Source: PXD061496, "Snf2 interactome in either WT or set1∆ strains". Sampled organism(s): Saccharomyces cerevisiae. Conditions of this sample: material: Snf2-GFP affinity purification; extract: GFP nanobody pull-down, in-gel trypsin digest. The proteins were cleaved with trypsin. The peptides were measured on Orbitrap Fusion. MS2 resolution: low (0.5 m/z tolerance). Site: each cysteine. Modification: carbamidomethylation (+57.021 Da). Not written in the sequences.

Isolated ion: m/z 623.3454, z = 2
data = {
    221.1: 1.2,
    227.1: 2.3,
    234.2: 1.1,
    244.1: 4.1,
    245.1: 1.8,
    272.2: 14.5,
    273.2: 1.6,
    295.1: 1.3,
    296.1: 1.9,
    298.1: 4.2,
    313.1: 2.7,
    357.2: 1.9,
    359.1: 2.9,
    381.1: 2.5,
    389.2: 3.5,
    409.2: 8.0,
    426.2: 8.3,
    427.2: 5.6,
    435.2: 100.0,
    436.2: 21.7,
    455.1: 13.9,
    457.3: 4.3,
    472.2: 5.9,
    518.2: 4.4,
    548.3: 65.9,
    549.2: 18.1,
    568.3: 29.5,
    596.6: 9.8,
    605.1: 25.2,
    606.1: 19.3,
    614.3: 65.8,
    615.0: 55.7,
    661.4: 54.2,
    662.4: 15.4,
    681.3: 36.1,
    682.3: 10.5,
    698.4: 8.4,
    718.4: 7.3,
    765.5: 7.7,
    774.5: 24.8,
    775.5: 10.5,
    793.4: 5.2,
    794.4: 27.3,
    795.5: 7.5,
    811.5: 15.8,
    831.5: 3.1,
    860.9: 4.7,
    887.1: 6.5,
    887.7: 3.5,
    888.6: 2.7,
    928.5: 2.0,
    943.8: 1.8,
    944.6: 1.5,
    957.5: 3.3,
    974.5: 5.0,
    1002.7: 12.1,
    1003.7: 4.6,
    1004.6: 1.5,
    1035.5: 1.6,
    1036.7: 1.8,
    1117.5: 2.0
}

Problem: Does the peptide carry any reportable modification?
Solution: Yes, report formylation on S3.

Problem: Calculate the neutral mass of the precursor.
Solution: 1244.676 Da, from (m/z − 1.00728) × 2.

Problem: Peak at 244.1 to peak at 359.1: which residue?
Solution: The difference is 115.0, which corresponds to serine (S) with formylation, residue mass 115.0.

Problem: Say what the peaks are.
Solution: y2 = 272.2, y3 = 435.2, y4 = 548.3, y5 = 661.4, y6 = 774.5, y8 = 1002.7, y9 = 1117.5, b2 = 244.1, b3 = 359.1, b4 = 472.2, b6 = 698.4, b7 = 811.5, b8 = 974.5, b2-NH3 = 227.1, b4-NH3 = 455.1, b5-NH3 = 568.3, b6-NH3 = 681.3, b7-H2O = 793.4, b7-NH3 = 794.4, b8-NH3 = 957.5, parent-H2O^2 = 614.3, y3 iso1 = 436.2, y4 iso1 = 549.2, y5 iso1 = 662.4, b6-NH3 iso1 = 682.3, y6 iso1 = 775.5, b7-NH3 iso1 = 795.5, y8 iso1 = 1003.7

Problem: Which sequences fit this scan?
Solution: QDS(fo)ILIIYPR
Est. probability: 0.90

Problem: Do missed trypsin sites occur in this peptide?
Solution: No site was missed.

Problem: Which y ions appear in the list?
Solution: y2, y3, y4, y5, y6, y8 and y9.

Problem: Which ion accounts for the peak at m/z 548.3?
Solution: m/z 548.3 is labelled y4, which refers to the last 4 residues (IYPR), charge 1+.